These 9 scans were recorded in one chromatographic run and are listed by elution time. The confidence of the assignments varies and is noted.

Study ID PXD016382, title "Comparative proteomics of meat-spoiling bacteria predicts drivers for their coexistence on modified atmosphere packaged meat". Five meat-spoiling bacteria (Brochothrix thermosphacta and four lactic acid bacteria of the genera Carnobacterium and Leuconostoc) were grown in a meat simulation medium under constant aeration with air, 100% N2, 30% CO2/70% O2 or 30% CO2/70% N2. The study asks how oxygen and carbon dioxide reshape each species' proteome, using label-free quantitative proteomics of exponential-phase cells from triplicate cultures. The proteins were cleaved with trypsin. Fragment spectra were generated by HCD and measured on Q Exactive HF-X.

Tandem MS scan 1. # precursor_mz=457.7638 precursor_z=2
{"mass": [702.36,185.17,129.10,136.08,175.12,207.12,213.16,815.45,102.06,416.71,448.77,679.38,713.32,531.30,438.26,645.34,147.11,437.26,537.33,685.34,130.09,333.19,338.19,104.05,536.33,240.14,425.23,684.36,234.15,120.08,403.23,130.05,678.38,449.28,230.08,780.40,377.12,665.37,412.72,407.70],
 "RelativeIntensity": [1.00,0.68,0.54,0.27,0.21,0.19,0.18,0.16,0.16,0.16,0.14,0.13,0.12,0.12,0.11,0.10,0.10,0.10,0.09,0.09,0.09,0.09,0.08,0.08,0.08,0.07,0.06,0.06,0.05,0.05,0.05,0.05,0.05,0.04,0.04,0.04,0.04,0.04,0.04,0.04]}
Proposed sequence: VLGNGAVER (0.99)
Mods: none
Molecular formula: C38H67N13O13
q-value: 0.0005
Observed mass: 913.513 Da
Peak labels:
y1: 175.12
y3: 403.23
y5: 531.30
y6: 645.34
y7: 702.36
y8: 815.45
b2: 213.16
y7-NH3: 685.34
a2: 185.17
imm E: 102.06

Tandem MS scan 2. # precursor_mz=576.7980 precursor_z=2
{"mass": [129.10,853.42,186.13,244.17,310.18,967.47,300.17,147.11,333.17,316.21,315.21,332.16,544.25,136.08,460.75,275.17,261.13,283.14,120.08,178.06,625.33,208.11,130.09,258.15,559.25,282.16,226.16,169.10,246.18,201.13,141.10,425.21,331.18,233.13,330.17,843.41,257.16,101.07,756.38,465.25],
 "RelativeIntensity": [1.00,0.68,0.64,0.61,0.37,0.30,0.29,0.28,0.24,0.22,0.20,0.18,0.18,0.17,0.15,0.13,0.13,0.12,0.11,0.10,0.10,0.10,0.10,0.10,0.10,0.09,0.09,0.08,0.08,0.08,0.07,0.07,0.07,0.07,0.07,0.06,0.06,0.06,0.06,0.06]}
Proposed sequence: GKNPMSLDYK (0.99)
Mods: none
Molecular formula: C50H81N13O16S
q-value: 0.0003
Observed mass: 1151.581 Da
Peak labels:
y1: 147.11
y2: 310.18
y3: 425.21
y5: 625.33
y6: 756.38
y7: 853.42
y8: 967.47
b2: 186.13
b3: 300.17
b8: 843.41
y1-H2O: 129.10
y1-NH3: 130.09
b2-NH3: 169.10
b3-H2O: 282.16
b3-NH3: 283.14
int SL: 201.13
int PMSLD: 544.25
imm Y: 136.08

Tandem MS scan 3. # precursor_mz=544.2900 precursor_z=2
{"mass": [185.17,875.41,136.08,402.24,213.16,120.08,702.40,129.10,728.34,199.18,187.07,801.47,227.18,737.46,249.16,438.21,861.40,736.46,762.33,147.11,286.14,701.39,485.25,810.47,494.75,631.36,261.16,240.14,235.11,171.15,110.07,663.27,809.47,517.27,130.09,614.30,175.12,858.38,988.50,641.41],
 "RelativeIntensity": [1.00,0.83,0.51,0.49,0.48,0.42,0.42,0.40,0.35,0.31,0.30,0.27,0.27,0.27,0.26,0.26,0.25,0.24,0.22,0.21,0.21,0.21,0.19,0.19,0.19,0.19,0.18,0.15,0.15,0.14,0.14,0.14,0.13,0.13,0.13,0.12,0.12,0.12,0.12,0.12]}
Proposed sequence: LLVVEDDER (0.90)
Mods: none
Molecular formula: C46H78N12O18
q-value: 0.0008
Observed mass: 1086.565 Da
Peak labels:
y1: 175.12
y5: 663.27
y6: 762.33
y7: 861.40
b2: 227.18
a2: 199.18

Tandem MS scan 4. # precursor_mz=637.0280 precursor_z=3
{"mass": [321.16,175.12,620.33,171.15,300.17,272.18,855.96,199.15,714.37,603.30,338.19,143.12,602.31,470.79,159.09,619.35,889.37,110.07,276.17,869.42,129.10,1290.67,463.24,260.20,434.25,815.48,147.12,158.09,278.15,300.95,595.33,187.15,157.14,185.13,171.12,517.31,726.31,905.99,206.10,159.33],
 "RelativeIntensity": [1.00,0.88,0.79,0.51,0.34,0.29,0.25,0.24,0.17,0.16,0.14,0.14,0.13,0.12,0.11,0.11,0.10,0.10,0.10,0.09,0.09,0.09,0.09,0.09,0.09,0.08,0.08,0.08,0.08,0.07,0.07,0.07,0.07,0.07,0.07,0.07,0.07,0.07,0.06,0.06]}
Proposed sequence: VVALVHGETSTGQIQELK (0.90)
Mods: none
Molecular formula: C83H141N23O28
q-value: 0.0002
Observed mass: 1908.062 Da
Peak labels:
y1: 147.12
y2: 260.20
y4: 517.31
y7: 815.48
y12: 1290.67
y13²⁺: 714.37
y16²⁺: 855.96
b2: 199.15
y1-H2O: 129.10
a2: 171.15
imm H: 110.07

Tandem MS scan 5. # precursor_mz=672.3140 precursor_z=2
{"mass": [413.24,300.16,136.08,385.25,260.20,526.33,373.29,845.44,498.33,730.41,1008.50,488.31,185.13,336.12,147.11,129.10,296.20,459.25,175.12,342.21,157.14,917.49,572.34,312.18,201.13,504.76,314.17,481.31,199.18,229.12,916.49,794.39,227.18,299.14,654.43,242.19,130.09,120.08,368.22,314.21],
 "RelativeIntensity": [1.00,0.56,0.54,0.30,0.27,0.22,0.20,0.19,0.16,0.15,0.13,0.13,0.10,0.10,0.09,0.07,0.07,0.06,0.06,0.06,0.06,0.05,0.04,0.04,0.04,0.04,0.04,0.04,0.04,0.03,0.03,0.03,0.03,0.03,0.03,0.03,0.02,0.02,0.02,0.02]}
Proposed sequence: DGYYDGTIFHR (0.99)
Mods: none
Molecular formula: C61H82N16O19
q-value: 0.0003
Observed mass: 1342.613 Da
Peak labels:
y1: 175.12
y2: 312.18
y3: 459.25
y4: 572.34
y6: 730.41
y7: 845.44
y8: 1008.50
y8²⁺: 504.76
b3: 336.12
imm F: 120.08
imm Y: 136.08

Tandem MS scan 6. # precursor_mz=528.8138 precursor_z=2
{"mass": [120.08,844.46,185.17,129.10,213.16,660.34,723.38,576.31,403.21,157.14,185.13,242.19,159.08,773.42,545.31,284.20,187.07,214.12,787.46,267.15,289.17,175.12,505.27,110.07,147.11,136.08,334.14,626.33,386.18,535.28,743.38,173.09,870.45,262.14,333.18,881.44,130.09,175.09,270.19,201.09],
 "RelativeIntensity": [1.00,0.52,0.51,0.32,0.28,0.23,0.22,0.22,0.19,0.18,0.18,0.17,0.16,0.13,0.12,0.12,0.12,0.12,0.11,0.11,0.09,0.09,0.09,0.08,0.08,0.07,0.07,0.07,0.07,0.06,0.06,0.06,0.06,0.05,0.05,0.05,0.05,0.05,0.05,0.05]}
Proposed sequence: LVALDAEVAR (0.99)
Mods: none
Molecular formula: C46H81N13O15
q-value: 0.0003
Observed mass: 1055.613 Da
Peak labels:
y1: 175.12
y5: 545.31
y6: 660.34
y7: 773.42
y8: 844.46
b2: 213.16
b3: 284.20
a2: 185.17

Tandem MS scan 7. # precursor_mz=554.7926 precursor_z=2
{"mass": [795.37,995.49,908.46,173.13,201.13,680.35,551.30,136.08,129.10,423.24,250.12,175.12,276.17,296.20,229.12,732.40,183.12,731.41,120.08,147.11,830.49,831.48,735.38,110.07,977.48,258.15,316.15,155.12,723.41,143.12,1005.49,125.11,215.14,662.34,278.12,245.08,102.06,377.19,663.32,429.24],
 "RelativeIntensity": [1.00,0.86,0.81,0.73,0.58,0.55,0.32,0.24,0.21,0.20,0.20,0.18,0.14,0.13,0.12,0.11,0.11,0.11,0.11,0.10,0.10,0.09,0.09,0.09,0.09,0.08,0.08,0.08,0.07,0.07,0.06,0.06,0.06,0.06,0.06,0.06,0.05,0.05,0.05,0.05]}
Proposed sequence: LSLDEQFTR (0.99)
Mods: none
Molecular formula: C48H77N13O17
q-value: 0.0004
Observed mass: 1107.571 Da
Peak labels:
y1: 175.12
y2: 276.17
y3: 423.24
y4: 551.30
y5: 680.35
y6: 795.37
y7: 908.46
y8: 995.49
b2: 201.13
b4: 429.24
y5-H2O: 662.34
y5-NH3: 663.32
y8-H2O: 977.48
b2-H2O: 183.12
b3-H2O: 296.20
a2: 173.13
int LD: 229.12
int DE: 245.08
int SLD: 316.15
int QFT: 377.19
imm E: 102.06
imm F: 120.08

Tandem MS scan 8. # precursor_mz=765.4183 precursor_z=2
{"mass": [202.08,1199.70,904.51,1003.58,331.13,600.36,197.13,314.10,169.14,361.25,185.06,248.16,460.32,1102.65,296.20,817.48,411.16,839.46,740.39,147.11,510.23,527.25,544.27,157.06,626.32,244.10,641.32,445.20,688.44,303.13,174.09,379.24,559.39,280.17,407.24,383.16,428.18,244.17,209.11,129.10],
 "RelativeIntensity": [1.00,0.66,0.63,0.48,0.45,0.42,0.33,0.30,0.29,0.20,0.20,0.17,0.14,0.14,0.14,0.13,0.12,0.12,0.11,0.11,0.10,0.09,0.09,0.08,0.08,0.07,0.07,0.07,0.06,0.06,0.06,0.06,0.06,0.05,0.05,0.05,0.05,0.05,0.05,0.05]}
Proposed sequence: SNEPVVSEEVVLTK (0.99)
Mods: none
Molecular formula: C66H112N16O25
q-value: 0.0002
Observed mass: 1528.822 Da
Peak labels:
y1: 147.11
y2: 248.16
y3: 361.25
y4: 460.32
y5: 559.39
y6: 688.44
y7: 817.48
y8: 904.51
y9: 1003.58
y10: 1102.65
y11: 1199.70
y11²⁺: 600.36
b2: 202.08
b3: 331.13
b4: 428.18
b5: 527.25
b6: 626.32
y1-H2O: 129.10
b2-NH3: 185.06
b3-NH3: 314.10
b4-NH3: 411.16
b5-NH3: 510.23
a2: 174.09
a3: 303.13
int PV-CO: 169.14
int PV: 197.13
int NE: 244.10
int PVV: 296.20
int VSEE: 445.20
int PVVSEE: 641.32

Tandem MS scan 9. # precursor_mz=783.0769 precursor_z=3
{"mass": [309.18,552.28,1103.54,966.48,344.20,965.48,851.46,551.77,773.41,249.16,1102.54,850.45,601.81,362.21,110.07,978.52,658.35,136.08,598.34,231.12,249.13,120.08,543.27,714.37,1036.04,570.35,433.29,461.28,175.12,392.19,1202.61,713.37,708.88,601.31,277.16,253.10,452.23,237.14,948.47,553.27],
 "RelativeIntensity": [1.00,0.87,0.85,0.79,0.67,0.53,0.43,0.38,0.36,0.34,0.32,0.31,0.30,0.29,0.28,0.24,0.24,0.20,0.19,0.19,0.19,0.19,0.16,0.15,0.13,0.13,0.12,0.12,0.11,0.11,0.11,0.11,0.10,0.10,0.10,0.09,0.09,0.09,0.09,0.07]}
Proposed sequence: LYDPTSGEIIFQDKEVHDIK (0.60)
Observed mass: 2346.209 Da
Peak labels:
y17²⁺: 978.52
y18²⁺: 1036.04
b2: 277.16
b3: 392.19
y7-NH3: 851.46
y8-NH3: 966.48
a2: 249.16
imm H: 110.07
imm F: 120.08
imm Y: 136.08